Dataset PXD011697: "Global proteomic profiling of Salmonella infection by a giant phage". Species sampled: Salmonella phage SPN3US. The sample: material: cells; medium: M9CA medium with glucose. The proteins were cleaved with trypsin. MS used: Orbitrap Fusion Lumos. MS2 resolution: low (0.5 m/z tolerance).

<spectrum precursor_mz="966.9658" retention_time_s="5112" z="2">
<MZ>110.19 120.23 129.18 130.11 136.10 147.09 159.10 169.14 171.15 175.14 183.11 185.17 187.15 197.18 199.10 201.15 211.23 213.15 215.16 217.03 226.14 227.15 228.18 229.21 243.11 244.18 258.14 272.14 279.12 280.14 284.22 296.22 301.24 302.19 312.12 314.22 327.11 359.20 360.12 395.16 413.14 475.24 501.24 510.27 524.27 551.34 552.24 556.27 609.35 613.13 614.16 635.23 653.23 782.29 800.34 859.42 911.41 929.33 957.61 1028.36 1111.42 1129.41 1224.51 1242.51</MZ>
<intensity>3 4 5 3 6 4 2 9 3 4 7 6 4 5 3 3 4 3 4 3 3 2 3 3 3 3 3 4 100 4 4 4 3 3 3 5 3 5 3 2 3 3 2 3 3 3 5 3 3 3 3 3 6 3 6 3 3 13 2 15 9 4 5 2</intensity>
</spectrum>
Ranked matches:
#1 ALDDHTFEVTLSEPVPY (prob. 0.99)
Modified residues: none | Precursor mass error: +0.9 ppm | Intensity explained: 55% | Order not fixed by the main ion series: A1-L2, D3-H5, S12-E13, P14-V15, P16-Y17
Annotated peaks: 279.12 y2; 475.24 y4; 185.17 b2; 552.24 b5; 653.23 b6; 800.34 b7; 929.33 b8; 1028.36 b9; 1129.41 b10; 1242.51 b11; 635.23 b6-H2O; 782.29 b7-H2O; 911.41 b8-H2O; 1111.42 b10-H2O; 1224.51 b11-H2O; 272.14 a3; 524.27 a5; 136.10 immonium Y